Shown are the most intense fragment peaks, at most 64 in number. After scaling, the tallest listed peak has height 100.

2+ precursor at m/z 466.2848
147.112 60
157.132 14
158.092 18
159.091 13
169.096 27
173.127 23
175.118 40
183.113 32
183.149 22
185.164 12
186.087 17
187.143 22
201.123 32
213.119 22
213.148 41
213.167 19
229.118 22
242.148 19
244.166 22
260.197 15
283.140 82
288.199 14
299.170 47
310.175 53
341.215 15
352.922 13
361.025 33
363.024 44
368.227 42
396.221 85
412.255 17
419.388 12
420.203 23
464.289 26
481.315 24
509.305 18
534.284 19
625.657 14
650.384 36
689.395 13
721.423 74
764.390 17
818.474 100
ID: LPANLLYK
Match confidence: 99%
PTMs: none
Formula: C45H74N10O11
Calculated monoisotopic mass: 930.5539 Da
Precursor mass error: +1.3 ppm
Bonds covered: 7 of 7
Organism: Homo sapiens
Observed mass: 930.555 Da
What each peak is: 818.474 y7; 396.221 b4; 283.140 int(PAN); 721.423 y6; 147.112 y1; 310.175 y2; 299.170 int(ANL); 368.227 a4; 650.384 y5; 481.315 a5; 183.149 a2; 509.305 b5; 412.255 int(ANLL); 341.215 int(NLL)

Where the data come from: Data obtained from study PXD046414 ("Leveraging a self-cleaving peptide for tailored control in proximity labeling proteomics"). Sample source (organism): Homo sapiens. Sample details: material: cells; extract: streptavidin pull-down of biotinylated proteins. Enzyme used for proteolysis: trypsin. Data acquired on Q Exactive HF. Fragments with a clear isotope pattern were recalculated as singly charged ions.